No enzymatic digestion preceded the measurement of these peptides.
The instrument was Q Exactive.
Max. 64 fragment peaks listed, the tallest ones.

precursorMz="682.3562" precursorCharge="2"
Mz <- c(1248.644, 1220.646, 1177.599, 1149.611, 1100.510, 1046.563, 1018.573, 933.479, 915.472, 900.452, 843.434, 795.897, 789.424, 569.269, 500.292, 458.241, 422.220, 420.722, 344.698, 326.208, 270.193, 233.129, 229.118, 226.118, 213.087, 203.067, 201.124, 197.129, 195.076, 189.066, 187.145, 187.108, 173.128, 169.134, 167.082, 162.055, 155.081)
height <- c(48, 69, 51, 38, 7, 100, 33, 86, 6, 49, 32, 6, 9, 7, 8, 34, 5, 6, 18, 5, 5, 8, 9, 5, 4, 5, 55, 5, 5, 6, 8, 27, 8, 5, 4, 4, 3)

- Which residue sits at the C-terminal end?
  P, that is, proline.

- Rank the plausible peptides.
  RLPYTASSGLMAP - 0.99

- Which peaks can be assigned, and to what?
  - 1046.56: b10
- 933.48: b9
- 1220.65: a12
- 1177.60: b11
- 1248.64: b12
- 1149.61: a11
- 458.24: b9-H2O²⁺
- 1018.57: a10
- 187.11: y2
- 789.42: b7
- 915.47: b9-H2O
- 270.19: b2

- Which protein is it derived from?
  V-type proton ATPase subunit S1 (Atp6ap1, Q9R1Q9, Mus musculus), residues 174 to 186.

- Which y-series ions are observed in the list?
  y2.